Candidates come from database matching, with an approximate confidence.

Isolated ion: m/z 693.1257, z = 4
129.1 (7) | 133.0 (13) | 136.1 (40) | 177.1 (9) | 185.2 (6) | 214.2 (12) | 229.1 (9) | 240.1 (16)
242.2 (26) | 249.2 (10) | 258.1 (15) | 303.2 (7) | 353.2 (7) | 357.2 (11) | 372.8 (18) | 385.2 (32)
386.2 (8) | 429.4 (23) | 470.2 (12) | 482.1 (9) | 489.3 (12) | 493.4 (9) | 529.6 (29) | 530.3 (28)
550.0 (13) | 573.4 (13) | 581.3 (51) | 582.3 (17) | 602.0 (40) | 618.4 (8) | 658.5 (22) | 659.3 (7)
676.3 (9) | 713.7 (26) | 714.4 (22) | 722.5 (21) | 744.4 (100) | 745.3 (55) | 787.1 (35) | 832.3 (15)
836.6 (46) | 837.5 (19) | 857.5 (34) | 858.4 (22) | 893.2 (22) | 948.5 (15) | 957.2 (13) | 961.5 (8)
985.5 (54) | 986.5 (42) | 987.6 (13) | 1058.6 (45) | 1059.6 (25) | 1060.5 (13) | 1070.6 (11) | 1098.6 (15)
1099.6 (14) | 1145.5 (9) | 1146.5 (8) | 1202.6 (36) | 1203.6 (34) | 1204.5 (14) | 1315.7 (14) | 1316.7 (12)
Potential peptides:
1. RIDPVYIQIVEQLGSPELTEGERK: 0.99
PTMs: none; Chemical formula: C122H201N33O40; Precursor mass error: +1.0 ppm; Share of listed intensity explained: 77%; Bonds covered: 17 of 23; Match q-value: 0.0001; Protein match: acetyl-CoA carboxylase (LOC108715603, A0A1L8HZX3); Residues: 2218-2241; Observed mass: 2768.474 Da
Fragment assignments: y2 +RK (303.2) | y4 +GE (489.3) | y5 +E (618.4) | y7 +LT (832.3) | y8 +E (961.5) | y9 +P (1058.6) | y10 +S (1145.5) | y10^2 (573.4) | y11 +G (1202.6) | y11^2 (602.0) | y12 +L (1315.7) | y12^2 (658.5) | y13^2 +Q (722.5) | y14^2 +E (787.1) | y15^2 +V (836.6) | y16^2 +I (893.2) | y17^2 +Q (957.2) | y18^3 +I (676.3) | b3 +RID (385.2) | b5 +PV (581.3) | b6 +Y (744.4) | b6^2 (372.8) | b7 +I (857.5) | b7^2 (429.4) | b8 +Q (985.5) | b8^2 (493.4) | b9 +I (1098.6) | b9^2 (550.0) | a2 (242.2) | a3 (357.2) | a9 (1070.6) | b4 or y13^3 (482.1) | immonium Y (136.1) | b3+i (386.2) | b5+i (582.3) | b6+i (745.3) | b7+i (858.4) | b8+i (986.5) | y9+i (1059.6) | y10+i (1146.5) | y11+i (1203.6) | y12+i (1316.7)

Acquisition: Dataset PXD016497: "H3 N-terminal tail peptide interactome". Origin (species): Xenopus laevis. Sample details: material: egg extract; extract: biotinylated H3.3 N-terminal tail peptide pull-down, streptavidin beads. Digestion enzyme: trypsin. The measurements used Orbitrap Fusion as the mass spectrometer and HCD for fragmentation. Fragments were measured at unit resolution, so match them within 0.5 m/z.